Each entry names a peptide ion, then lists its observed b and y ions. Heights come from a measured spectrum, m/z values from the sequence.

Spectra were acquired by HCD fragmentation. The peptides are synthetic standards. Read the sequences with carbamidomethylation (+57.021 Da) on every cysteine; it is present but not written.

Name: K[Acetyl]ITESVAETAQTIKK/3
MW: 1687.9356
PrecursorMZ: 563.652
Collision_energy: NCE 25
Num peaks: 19
147.1128 2 y1
284.1969 11 b2
385.2445 2 b3
386.2160 1 b7^2
395.2451 2 y7^2
459.7664 2 y8^2
495.2849 5 y9^2
588.3351 5 y11^2
601.3192 2 b5
617.3981 2 y5
652.8564 7 y12^2
688.4352 4 y6
700.3876 1 b6
703.3803 100 y13^2
759.9223 10 y14^2
771.4247 2 b7
789.4828 5 y7
918.5255 4 y8
989.5626 5 y9

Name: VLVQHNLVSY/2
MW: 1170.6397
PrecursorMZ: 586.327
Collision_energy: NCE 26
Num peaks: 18
182.0812 37 y1
213.1598 16 b2
269.1132 100 y2
312.2282 2 b3
346.1979 3 b6^2
368.1816 4 y3
402.7400 18 b7^2
452.2742 6 b8^2
480.2509 1 y8^2
495.7902 9 b9^2
691.3886 18 b6
732.3675 3 y6
804.4727 56 b7
860.4261 4 y7
903.5411 88 b8
959.4945 15 y8
990.5731 15 b9
1072.5786 2 y9

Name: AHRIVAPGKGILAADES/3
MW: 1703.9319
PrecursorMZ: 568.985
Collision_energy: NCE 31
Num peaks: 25
106.0499 41 y1
235.0925 7 y2
239.6479 2 b4^2
289.1821 4 b5^2
324.7007 20 b6^2
350.1194 3 y3
465.7852 6 b9^2
478.2885 8 b4
494.2960 15 b10^2
529.2798 2 y11^2
550.8380 25 b11^2
577.3569 13 b5
607.3800 16 b12^2
642.8986 25 b13^2
648.3940 83 b6
670.8746 2 y14^2
678.4172 22 b14^2
735.9306 100 b15^2
745.4468 3 b7
800.4519 22 b16^2
802.4683 4 b8
930.5632 6 b9
987.5847 1 b10
1057.5524 3 y11
1100.6687 4 b11